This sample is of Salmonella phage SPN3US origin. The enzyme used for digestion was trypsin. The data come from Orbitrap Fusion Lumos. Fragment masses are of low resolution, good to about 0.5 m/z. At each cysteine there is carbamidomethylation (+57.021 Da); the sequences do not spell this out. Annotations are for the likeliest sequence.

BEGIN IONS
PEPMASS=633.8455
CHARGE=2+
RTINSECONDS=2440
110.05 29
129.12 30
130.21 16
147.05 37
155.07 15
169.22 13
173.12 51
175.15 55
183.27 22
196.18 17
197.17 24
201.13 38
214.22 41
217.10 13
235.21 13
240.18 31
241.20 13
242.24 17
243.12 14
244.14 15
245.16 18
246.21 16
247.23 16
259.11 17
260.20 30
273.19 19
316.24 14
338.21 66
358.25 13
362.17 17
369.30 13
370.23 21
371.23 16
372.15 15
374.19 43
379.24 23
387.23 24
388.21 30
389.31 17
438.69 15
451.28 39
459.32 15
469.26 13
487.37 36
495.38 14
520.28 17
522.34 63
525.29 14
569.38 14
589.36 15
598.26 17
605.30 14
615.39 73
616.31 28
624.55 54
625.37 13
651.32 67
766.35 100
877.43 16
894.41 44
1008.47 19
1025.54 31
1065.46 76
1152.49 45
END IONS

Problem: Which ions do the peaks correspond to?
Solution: 110.05 is imm. H, 129.12 is y1-H2O, 147.05 is y1, 214.22 is a2, 242.24 is b2, 260.20 is y2, 370.23 is y3-H2O, 388.21 is y3, 525.29 is y4, 1008.47 is y9-NH3, 1025.54 is y9

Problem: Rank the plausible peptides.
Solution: QITADNVHQLK [0.99]

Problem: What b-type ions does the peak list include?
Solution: b2.